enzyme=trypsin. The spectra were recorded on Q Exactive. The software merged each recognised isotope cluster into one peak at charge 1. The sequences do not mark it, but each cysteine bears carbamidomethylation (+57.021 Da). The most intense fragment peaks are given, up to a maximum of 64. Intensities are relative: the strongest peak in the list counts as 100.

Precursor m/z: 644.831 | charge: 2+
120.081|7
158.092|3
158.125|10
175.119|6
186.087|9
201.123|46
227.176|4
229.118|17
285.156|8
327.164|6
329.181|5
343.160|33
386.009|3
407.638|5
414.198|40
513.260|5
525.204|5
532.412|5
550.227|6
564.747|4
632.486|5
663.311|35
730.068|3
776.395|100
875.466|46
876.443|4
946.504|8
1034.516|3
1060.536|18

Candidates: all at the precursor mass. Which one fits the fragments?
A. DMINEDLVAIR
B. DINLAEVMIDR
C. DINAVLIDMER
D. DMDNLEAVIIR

Candidate C. Matched b and y ions: 1 for A, 5 for B, 11 for C and 1 for D.

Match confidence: very high, 99%
Ions assigned:
  175.119 y1
  550.227 y4
  663.311 y5
  776.395 y6
  875.466 y7
  946.504 y8
  1060.536 y9
  229.118 b2
  343.160 b3
  414.198 b4
  513.260 b5
  158.092 y1-NH3
  201.123 a2
  186.087 int(NA)
  227.176 int(LI)
  285.156 int(NAV)